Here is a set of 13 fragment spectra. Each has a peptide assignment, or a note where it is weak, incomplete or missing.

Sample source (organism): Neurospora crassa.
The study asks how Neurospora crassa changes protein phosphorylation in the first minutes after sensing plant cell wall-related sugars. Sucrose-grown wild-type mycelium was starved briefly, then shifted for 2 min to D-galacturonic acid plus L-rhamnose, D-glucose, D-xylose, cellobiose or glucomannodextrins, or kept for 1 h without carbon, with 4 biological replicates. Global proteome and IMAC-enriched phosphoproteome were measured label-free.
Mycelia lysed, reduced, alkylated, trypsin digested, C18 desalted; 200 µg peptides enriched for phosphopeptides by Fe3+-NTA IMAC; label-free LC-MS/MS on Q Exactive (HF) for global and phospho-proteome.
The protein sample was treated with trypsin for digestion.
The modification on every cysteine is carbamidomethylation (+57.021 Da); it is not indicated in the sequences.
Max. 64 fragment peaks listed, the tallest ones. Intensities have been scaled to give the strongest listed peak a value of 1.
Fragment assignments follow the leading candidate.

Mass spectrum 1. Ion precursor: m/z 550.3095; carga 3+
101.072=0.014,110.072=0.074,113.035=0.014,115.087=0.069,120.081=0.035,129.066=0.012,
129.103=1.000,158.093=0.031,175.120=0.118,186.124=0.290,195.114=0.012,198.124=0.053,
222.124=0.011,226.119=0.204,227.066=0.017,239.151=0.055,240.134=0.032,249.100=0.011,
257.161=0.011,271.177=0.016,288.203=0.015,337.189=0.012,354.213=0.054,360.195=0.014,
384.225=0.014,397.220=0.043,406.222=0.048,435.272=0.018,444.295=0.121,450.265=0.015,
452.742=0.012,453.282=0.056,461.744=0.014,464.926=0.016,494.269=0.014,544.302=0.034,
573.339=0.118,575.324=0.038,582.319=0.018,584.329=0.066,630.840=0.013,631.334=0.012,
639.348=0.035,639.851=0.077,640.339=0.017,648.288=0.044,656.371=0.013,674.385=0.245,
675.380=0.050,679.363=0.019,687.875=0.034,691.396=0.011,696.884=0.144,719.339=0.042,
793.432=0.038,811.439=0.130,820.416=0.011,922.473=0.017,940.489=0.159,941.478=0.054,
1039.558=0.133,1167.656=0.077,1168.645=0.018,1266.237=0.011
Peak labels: y1 +R at 175.120 | y2 +L at 288.203 | y4 +GV at 444.295 | y5 +E at 573.339 | y6 +T at 674.385 | y7 +H at 811.439 | y7²⁺ at 406.222 | y8 +E at 940.489 | y9 +V at 1039.558 | y10 +K at 1167.656 | y10²⁺ at 584.329 | y12²⁺ +PQ at 696.884 | y12³⁺ at 464.926 | b2 +AG at 129.066 | b3 +K at 257.161 | b4 +P at 354.213 | y1-NH3 at 158.093 | y2-NH3 at 271.177 | y6-H2O at 656.371 | y7-H2O at 793.432 | y7-H2O²⁺ at 397.220 | y8-H2O at 922.473 | y8-H2O²⁺ at 461.744 | y10-H2O²⁺ at 575.324 | y11-H2O²⁺ at 639.348 | y11-NH3²⁺ at 639.851 | y12-H2O²⁺ at 687.875 | b3-H2O at 239.151 | b3-NH3 at 240.134 | b3-H2O²⁺ at 120.081 | b4-NH3 at 337.189 | a2 at 101.072 | parent-H2O³⁺ at 544.302 | internal GK at 186.124 | internal PQ-CO at 198.124 | internal PQ at 226.119 | internal PQKV at 453.282 | immonium H at 110.072
Top hit: AGKPQKVEHTEGVLR
Match probability: 0.99
Monoisotopic mass: 1647.9057 Da
Backbone bonds with an ion: 12 of 14

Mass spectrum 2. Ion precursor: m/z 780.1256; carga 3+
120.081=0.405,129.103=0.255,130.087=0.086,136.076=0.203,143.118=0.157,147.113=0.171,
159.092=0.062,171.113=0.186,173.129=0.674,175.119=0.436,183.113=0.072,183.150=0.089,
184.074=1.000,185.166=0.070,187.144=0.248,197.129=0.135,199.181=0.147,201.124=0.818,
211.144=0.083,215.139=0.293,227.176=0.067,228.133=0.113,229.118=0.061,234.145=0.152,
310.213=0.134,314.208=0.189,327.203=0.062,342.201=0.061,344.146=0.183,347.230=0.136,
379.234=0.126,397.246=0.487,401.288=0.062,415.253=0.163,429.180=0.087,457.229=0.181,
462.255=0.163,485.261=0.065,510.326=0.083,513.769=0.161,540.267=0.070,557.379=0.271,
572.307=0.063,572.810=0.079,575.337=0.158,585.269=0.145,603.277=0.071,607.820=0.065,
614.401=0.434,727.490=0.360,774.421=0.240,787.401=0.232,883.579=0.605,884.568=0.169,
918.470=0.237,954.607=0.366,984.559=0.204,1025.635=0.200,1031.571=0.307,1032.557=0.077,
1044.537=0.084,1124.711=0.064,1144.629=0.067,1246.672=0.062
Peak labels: y1 +R at 175.119 | y3 +LL at 401.288 | y5 +GV at 557.379 | y6 +G at 614.401 | y7 +I at 727.490 | y9 +GV at 883.579 | y10 +A at 954.607 | y11 +A at 1025.635 | y12 +V at 1124.711 | b6 at 603.277 | b8 +AI at 787.401 | b11 +ISG at 1044.537 | b4-H2O at 429.180 | b6-H2O at 585.269 | internal GVA at 228.133 | internal IIS at 314.208 | internal GVAV at 327.203
Top hit: EGLM(ox)GVAIISGVAVAAGVIGGVLLR
Match probability: 0.99
Monoisotopic mass: 2337.3454 Da
Backbone bonds with an ion: 12 of 24

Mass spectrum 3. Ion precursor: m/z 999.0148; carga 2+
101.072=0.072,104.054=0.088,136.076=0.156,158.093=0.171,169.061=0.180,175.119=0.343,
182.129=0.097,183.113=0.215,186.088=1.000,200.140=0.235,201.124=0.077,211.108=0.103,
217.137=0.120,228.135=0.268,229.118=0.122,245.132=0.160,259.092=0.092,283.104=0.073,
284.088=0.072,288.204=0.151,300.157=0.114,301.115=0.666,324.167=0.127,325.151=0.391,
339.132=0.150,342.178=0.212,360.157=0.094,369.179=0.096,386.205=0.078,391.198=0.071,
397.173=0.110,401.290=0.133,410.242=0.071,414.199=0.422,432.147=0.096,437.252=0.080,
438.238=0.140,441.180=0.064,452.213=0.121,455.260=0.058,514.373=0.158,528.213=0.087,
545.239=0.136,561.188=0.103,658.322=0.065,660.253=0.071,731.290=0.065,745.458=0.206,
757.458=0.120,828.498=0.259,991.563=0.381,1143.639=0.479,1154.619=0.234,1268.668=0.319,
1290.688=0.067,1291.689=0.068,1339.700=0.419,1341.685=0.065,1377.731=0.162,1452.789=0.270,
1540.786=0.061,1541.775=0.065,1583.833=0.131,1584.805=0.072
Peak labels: y1 +R at 175.119 | y2 +L at 288.204 | y3 +L at 401.290 | y4 +L at 514.373 | y6 +NE at 757.458 | y7 +A at 828.498 | y8 +Y at 991.563 | y9 +Y at 1154.619 | y10 +N at 1268.668 | y11 +A at 1339.700 | y12 +L at 1452.789 | y13 +M at 1583.833 | b2 +NA at 186.088 | b3 +D at 301.115 | b4 +L at 414.199 | b5 +M at 545.239 | b6 +L at 658.322 | b2-NH3 at 169.061 | b3-H2O at 283.104 | b3-NH3 at 284.088 | b4-NH3 at 397.173 | b5-NH3 at 528.213 | a2 at 158.093 | a4 at 386.205 | internal DL-CO at 201.124 | internal LM-CO at 217.137 | internal DL at 229.118 | internal LM at 245.132 | internal ADL at 300.157 | internal DLM at 360.157 | internal NYY at 441.180 | immonium M at 104.054 | immonium Y at 136.076
Top hit: NADLMLANYYANELLLR
Match probability: 0.99
Monoisotopic mass: 1996.0088 Da
Backbone bonds with an ion: 14 of 16

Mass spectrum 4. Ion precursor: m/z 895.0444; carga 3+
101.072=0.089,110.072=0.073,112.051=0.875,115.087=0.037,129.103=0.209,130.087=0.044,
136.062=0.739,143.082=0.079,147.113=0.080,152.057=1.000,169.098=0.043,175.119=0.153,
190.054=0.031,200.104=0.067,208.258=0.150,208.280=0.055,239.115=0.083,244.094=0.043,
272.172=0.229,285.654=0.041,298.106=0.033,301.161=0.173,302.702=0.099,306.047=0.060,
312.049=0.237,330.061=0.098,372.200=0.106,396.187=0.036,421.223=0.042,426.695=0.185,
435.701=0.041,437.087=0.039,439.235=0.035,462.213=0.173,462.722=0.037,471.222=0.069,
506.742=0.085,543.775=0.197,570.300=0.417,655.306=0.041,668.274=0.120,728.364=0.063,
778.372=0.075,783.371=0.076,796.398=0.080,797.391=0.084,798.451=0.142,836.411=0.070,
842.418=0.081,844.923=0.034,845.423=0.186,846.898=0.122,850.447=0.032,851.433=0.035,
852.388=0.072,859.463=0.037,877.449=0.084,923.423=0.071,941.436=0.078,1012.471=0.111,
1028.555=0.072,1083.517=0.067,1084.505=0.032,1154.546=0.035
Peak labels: y1 +R at 175.119 | y6 at 668.274 | b2 +HT at 239.115 | b4 +SI at 439.235 | b6 +SE at 655.306 | b7 +Q at 783.371 | b8²⁺ +S at 435.701 | b9 +A at 941.436 | b9²⁺ at 471.222 | b10 +A at 1012.471 | b10²⁺ at 506.742 | b11 +A at 1083.517 | b12 +A at 1154.546 | y3-H3PO4 at 301.161 | y4-H3PO4 at 372.200 | y6-H3PO4 at 570.300 | y6-H3PO4²⁺ at 285.654 | y8-H3PO4 at 728.364 | y9-H3PO4 at 842.418 | b4-H2O at 421.223 | b8-H2O at 852.388 | b8-H2O²⁺ at 426.695 | b9-H2O at 923.423 | b9-H2O²⁺ at 462.213 | immonium Q at 101.072 | immonium H at 110.072
Top hit: HTSISEQSAAAAQDSGSDNGTPTAGS(ph)R
Match probability: 0.98
Monoisotopic mass: 2682.1155 Da
Backbone bonds with an ion: 11 of 26

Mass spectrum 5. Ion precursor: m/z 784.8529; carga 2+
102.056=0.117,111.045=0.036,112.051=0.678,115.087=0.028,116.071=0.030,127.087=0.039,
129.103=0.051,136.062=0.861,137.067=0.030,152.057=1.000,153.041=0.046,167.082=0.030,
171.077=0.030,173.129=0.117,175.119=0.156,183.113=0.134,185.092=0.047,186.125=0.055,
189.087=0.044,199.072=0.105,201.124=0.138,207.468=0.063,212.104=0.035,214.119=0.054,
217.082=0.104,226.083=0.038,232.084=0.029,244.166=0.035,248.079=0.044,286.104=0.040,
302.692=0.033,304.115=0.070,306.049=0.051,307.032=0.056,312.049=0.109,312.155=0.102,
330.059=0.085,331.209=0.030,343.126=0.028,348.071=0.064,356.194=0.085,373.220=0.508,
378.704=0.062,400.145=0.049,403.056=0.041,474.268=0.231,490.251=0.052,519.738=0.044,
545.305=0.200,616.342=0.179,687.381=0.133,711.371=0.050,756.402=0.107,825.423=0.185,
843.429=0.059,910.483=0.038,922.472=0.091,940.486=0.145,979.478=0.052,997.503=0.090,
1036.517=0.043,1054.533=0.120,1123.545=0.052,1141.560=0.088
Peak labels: y1 +R at 175.119 | y3 +PT at 373.220 | y4 +T at 474.268 | y5 +A at 545.305 | y6 +A at 616.342 | y7 +A at 687.381 | y10²⁺ +PSS(ph) at 519.738 | b2 +LS at 201.124 | y3-NH3 at 356.194 | y8-H3PO4 at 756.402 | y8-H3PO4²⁺ at 378.704 | y9-H3PO4 at 843.429 | y10-H3PO4 at 940.486 | y11-H3PO4 at 997.503 | y12-H3PO4 at 1054.533 | y13-H3PO4 at 1141.560 | b2-H2O at 183.113 | b3-H2O at 312.155 | a2 at 173.129 | internal GGP at 212.104 | internal AAA at 214.119 | internal SES-H2O at 286.104 | internal SES at 304.115 | immonium E at 102.056
Top hit: LSESGGPSS(ph)AAATPTR
Match probability: 0.85
Lower-ranked matches: LSESGGPS(ph)SAAATPTR, 0.10
Monoisotopic mass: 1567.6879 Da
Backbone bonds with an ion: 8 of 15

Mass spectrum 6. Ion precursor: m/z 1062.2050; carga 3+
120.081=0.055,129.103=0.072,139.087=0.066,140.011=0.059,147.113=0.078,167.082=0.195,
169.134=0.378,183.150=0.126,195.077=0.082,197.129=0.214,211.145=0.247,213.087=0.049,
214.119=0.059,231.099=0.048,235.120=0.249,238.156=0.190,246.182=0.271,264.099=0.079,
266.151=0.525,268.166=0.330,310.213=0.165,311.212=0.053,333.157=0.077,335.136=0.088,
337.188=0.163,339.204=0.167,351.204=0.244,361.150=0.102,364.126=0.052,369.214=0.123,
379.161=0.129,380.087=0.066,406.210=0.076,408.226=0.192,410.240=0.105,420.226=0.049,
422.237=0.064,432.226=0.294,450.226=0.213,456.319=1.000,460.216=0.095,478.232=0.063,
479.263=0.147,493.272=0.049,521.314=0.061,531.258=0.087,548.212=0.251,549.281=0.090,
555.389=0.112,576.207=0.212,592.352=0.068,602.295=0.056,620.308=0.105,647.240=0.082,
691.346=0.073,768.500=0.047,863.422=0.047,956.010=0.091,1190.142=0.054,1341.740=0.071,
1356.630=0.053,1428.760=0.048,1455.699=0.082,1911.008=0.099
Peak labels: y1 +K at 147.113 | y2 +V at 246.182 | y4 +PI at 456.319 | y5 +V at 555.389 | y7 +NV at 768.500 | y12 at 1341.740 | y17 at 1911.008 | y17²⁺ at 956.010 | b2 +ET at 231.099 | y1-H2O at 129.103 | b2-H2O at 213.087 | b3-H2O at 380.087 | b5-H2O at 576.207 | b6-H2O at 647.240 | b26-NH3²⁺ at 1356.630 | internal AAA at 214.119 | internal PVA at 268.166 | internal VPI at 310.213 | internal PVAA at 339.204 | internal S(ph)PV at 364.126 | internal PVAT at 369.214 | internal NVVP at 410.240 | immonium F at 120.081
Top hit: ETS(ph)PVAAAPVATVPHTFSPDDFVNVVPIVK
Match probability: 0.90
Monoisotopic mass: 3183.5893 Da
Backbone bonds with an ion: 8 of 29

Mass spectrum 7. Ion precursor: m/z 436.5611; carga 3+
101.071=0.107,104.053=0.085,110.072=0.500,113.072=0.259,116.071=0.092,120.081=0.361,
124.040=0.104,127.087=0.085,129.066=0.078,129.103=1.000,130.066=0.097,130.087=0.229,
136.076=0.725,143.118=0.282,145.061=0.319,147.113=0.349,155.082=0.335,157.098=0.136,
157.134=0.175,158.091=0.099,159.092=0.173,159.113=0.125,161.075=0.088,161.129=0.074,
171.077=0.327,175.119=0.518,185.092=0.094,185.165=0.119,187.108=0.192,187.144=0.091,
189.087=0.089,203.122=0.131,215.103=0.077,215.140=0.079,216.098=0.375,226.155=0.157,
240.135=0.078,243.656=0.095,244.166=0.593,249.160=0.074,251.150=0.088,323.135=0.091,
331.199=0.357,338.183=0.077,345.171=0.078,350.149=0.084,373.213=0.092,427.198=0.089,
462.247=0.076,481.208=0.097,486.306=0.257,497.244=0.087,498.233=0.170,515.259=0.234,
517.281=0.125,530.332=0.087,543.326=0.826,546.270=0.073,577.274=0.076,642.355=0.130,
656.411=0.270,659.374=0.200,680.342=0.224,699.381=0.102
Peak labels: y1 +K at 147.113 | y2 +P at 244.166 | y3 +S at 331.199 | y4 +W at 517.281 | y5 +Y at 680.342 | b5 at 515.259 | y1-H2O at 129.103 | y1-NH3 at 130.087 | y2-H2O at 226.155 | y3-H2O²⁺ at 157.098 | b2-H2O²⁺ at 113.072 | b4-NH3 at 427.198 | b5-H2O at 497.244 | b5-NH3 at 498.233 | immonium Y at 136.076 | immonium W at 159.092
Top hit: KNSNAIYWSPK
Match probability: 0.99
Monoisotopic mass: 1306.6670 Da
Backbone bonds with an ion: 6 of 10

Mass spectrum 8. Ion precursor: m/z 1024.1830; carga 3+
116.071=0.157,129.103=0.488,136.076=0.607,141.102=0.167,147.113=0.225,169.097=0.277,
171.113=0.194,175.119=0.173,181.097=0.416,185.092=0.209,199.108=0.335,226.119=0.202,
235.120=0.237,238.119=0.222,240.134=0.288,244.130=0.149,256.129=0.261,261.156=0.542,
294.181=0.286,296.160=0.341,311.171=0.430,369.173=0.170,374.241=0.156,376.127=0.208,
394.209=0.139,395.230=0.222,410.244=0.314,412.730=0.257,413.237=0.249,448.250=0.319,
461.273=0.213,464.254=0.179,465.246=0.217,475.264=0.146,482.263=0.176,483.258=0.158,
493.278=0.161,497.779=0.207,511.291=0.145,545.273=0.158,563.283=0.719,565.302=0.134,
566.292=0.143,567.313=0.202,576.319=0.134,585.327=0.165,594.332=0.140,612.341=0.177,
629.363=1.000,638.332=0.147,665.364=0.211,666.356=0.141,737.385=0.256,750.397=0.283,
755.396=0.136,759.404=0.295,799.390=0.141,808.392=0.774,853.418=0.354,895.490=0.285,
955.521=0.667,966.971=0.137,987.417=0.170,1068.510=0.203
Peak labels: y1 +K at 147.113 | y2 +N at 261.156 | y3 +L at 374.241 | y4 +S at 461.273 | y6 +PA at 629.363 | y9 +PTQ at 955.521 | y15²⁺ at 808.392 | y1-H2O at 129.103 | y2-NH3 at 244.130 | y6-NH3 at 612.341 | y15-H3PO4²⁺ at 759.404 | y15-H2O²⁺ at 799.390 | b5-H2O at 482.263 | b8-H2O at 755.396 | internal PAS-H2O at 238.119 | internal APA at 240.134 | internal PAS at 256.129 | internal APAA at 311.171 | internal PPT(ph) at 376.127 | internal PAAAV at 410.244 | internal TPTL at 413.237 | internal PASLN at 483.258 | internal PAAAVT at 511.291 | internal PTLTTA at 585.327
Top hit: STPTLTTAPAAAVTTAPPT(ph)PSTPTQPASLNK
Match probability: 0.30
Lower-ranked matches: STPTLTTAPAAAVTTAPPTPST(ph)PTQPASLNK, 0.15; STPTLTTAPAAAVTTAPPTPS(ph)TPTQPASLNK, 0.10

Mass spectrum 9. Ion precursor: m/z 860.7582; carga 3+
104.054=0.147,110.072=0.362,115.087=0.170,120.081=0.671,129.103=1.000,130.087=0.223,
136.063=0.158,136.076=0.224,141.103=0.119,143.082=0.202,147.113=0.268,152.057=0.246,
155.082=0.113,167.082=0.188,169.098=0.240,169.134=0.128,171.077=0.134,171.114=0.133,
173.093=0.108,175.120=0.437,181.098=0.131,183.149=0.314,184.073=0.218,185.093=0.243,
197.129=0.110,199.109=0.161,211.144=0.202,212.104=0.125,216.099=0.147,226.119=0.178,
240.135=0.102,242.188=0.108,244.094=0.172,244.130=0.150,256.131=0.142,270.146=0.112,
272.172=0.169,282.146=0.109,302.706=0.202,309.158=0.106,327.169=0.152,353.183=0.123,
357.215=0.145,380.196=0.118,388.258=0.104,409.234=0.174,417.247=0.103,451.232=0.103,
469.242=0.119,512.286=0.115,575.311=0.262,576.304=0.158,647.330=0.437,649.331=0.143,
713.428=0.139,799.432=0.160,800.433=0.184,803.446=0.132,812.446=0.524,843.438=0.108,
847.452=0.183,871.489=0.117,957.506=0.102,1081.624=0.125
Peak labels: y1 +R at 175.120 | y3 +PH at 409.234 | b2 +AA at 143.082 | b3 +T at 244.130 | y5-H3PO4 at 575.311 | y8-H3PO4 at 871.489 | y10-H3PO4 at 1081.624 | y16-H3PO4²⁺ at 812.446 | b3-H2O at 226.119 | b4-H2O at 327.169 | b6-H2O at 469.242 | a2 at 115.087 | internal SAP at 256.131 | immonium H at 110.072
Top hit: AATTAAAWDPISSSAPLPAKPS(ph)PHR
Match probability: 0.90
Monoisotopic mass: 2579.2534 Da
Backbone bonds with an ion: 4 of 24

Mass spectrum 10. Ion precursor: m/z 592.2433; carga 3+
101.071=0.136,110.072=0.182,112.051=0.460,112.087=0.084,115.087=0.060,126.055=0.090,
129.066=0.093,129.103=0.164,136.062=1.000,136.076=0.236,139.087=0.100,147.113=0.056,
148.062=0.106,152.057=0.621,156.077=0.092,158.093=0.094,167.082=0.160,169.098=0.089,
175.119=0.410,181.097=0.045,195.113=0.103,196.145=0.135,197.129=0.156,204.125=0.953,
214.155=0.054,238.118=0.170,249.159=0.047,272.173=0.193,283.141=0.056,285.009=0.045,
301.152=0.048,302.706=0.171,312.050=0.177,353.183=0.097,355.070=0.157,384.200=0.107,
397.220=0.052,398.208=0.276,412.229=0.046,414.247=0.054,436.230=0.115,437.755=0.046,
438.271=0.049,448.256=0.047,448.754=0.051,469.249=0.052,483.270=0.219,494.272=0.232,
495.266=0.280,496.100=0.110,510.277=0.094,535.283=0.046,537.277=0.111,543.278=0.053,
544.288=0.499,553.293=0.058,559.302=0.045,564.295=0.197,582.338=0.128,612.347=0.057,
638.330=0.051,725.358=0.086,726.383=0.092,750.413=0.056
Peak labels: y1 +R at 175.119 | y4 +GGF at 436.230 | y5 +T at 537.277 | y6 +T at 638.330 | y7 +S at 725.358 | y1-NH3 at 158.093 | b4-H3PO4 at 384.200 | b5-H3PO4 at 483.270 | immonium Q at 101.071 | immonium R-NH3 at 112.087
Top hit: RAS(ph)SVSSQS(ph)STTGGFR
Match probability: 0.25
Lower-ranked matches: RASS(ph)VSSQS(ph)STTGGFR, 0.15; RAS(ph)SVSS(ph)QSSTTGGFR, 0.15; RAS(ph)SVS(ph)SQSSTTGGFR, 0.10

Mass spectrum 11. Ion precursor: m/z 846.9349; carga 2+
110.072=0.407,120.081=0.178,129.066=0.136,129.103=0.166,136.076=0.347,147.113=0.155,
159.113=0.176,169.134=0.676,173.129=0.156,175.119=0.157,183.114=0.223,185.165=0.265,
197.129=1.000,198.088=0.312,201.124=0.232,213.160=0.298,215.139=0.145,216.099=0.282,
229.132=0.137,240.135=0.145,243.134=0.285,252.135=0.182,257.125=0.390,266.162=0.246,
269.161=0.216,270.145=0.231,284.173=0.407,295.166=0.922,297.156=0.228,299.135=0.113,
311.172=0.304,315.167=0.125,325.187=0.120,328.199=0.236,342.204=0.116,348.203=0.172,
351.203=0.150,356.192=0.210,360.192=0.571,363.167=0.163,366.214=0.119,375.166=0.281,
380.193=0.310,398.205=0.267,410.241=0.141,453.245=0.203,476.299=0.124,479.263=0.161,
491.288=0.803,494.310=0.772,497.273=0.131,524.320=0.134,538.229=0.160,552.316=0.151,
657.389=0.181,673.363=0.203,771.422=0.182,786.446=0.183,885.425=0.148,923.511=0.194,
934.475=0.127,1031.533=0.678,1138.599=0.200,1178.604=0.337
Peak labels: y1 +K at 147.113 | y2 +H at 284.173 | y4 +PI at 494.310 | y6 +NY at 771.422 | y7 +Y at 934.475 | y8 +P at 1031.533 | y9 +F at 1178.604 | b2 +GA at 129.066 | b3 +S at 216.099 | b4 +V at 315.167 | y1-H2O at 129.103 | y2-H2O at 266.162 | y4-H2O at 476.299 | b3-H2O at 198.088 | b4-H2O at 297.156 | b5-H2O at 398.205 | b6-H2O at 497.273 | internal PIH at 348.203 | internal PYN at 375.166 | internal PYNY at 538.229 | immonium H at 110.072 | immonium F at 120.081 | immonium Y at 136.076
Top hit: GASVTVFPYNYPIHK
Match probability: 0.90
Monoisotopic mass: 1691.8671 Da
Backbone bonds with an ion: 10 of 14

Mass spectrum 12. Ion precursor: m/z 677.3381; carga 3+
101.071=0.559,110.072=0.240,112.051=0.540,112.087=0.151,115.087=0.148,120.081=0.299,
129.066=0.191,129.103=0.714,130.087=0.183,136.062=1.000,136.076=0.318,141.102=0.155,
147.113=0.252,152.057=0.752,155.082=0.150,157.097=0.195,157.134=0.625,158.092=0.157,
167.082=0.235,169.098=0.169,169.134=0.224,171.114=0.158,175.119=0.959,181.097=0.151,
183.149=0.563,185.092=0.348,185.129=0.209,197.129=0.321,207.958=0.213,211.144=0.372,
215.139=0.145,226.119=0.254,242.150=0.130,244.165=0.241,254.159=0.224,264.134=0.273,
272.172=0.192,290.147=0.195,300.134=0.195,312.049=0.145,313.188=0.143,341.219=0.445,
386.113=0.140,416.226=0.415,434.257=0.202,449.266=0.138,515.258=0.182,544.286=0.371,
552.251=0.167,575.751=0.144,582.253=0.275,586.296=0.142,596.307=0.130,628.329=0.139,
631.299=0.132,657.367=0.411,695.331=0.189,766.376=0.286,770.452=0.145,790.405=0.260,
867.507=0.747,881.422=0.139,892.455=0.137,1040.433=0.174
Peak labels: y1 +R at 175.119 | y4 +GPS at 416.226 | y5 +Q at 544.286 | y6 +L at 657.367 | y7 +L at 770.452 | y8 +P at 867.507 | y8²⁺ at 434.257 | b2 +VP at 197.129 | b7 at 596.307 | y1-NH3 at 158.092 | y5-NH3²⁺ at 264.134 | b9-H3PO4 at 766.376 | a2 at 169.134 | immonium Q at 101.071 | immonium R-NH3 at 112.087
Top hit: VPSPSGAST(ph)PTTPLLQGPSR
Match probability: 0.45
Lower-ranked matches: VPSPSGAS(ph)TPTTPLLQGPSR, 0.20; VPSPSGASTPTT(ph)PLLQGPSR, 0.10; VPS(ph)PSGASTPTTPLLQGPSR, 0.10

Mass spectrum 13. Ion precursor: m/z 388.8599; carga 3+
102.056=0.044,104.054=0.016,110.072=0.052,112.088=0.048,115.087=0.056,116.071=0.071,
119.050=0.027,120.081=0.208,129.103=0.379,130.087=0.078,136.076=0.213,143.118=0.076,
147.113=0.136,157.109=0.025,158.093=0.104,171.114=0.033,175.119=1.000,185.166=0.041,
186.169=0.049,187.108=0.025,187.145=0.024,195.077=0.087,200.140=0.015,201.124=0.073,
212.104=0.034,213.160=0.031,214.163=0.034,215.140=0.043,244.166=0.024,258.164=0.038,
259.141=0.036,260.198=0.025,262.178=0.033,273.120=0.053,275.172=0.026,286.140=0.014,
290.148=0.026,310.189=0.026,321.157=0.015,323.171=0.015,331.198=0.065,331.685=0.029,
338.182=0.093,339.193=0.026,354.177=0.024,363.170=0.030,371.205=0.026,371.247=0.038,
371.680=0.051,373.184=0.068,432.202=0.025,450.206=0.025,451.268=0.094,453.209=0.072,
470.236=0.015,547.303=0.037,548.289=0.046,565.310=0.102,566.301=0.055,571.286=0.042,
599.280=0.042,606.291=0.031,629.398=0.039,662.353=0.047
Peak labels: y1 +R at 175.119 | y2 +D at 290.148 | y3 +Y at 453.209 | y4 +L at 566.301 | b3 +TRD at 373.184 | b4 +P at 470.236 | b5 +E at 599.280 | y1-H2O at 157.109 | y1-NH3 at 158.093 | y2-NH3 at 273.120 | y4-H2O at 548.289 | a5 at 571.286 | immonium E at 102.056 | immonium R-NH3 at 112.088 | immonium Y at 136.076
Top hit: TRDPELYDR
Match probability: 0.99
Monoisotopic mass: 1163.5571 Da
Backbone bonds with an ion: 6 of 8